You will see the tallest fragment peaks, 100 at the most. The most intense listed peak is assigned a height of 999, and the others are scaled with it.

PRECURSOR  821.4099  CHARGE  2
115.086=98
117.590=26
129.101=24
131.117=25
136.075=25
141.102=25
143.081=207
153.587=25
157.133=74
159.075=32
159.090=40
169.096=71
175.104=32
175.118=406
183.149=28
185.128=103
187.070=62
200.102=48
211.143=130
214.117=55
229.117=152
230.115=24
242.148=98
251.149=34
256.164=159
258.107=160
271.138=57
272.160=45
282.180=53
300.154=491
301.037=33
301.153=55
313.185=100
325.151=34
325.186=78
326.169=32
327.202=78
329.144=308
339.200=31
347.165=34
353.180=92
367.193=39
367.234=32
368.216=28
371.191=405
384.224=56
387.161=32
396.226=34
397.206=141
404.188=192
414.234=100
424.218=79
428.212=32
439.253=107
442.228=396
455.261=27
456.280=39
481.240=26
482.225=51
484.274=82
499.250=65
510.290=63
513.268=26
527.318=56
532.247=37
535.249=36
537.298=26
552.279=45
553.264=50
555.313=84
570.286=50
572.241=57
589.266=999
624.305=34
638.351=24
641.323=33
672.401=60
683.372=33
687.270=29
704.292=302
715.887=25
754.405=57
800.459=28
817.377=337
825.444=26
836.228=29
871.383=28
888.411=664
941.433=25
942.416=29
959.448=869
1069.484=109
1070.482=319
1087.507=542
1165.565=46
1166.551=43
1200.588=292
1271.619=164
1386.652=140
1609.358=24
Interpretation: AALDALQAALDGQGGDR
Probability: 0.99
Modifications: none
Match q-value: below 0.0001
Source protein: Uncharacterized protein (NITMOv2_3625, A0A0K2GHC7)
Position in protein: 84-100
Species: Nitrospira moscoviensis
Neutral mass: 1640.805 Da
Fragment assignments: 589.266 [y6] | 959.448 [y10] | 888.411 [y9] | 1087.507 [y11] | 300.154 [internal ALD] | 175.118 [y1] | 371.191 [b4] | 442.228 [b5] | 817.377 [y8] | 1070.482 [y11-NH3] | 704.292 [y7] | 1200.588 [y12] | 143.081 [b2] | 404.188 [y4] | 1271.619 [y13] | 256.164 [b3] | 229.117 [internal LD] | 1386.652 [y14] | 185.128 [internal AL] | 414.234 [a5] | 313.185 [internal ALQ] | 115.086 [a2] | 242.148 [internal LQ] | 353.180 [b4-H2O] | 555.313 [b6] | 424.218 [b5-H2O] | 157.133 [internal AL-CO] | 187.070 [internal DA] | 572.241 [y6-NH3] | 754.405 [b8] | 271.138 [internal QAA] | 527.318 [a6] | 384.224 [internal ALQA] | 200.102 [internal QA] | 532.247 [y5] | 535.249 [y11-H2O(2+)] | 347.165 [y3] | 683.372 [b7] | 387.161 [y4-NH3] | 159.075 [internal DA-CO] | 428.212 [internal DALQ] | 687.270 [y7-NH3] | 942.416 [y10-NH3] | 871.383 [y9-NH3] | 537.298 [b6-H2O] | 825.444 [b9] | 941.433 [y10-H2O]

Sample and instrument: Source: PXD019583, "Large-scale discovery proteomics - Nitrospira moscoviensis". Source species: Nitrospira moscoviensis. Experimental condition: run type: fraction series; strain: M-1; genome: NZ_CP011801.1; material: cells; medium: NOB mineral salts medium with nitrite; setting: membrane bioreactor, steady state; extract: soluble protein fraction, high pH reversed-phase fractionated; fraction: high pH fraction 8. For digestion, trypsin was used. The instrument in this experiment was Q Exactive.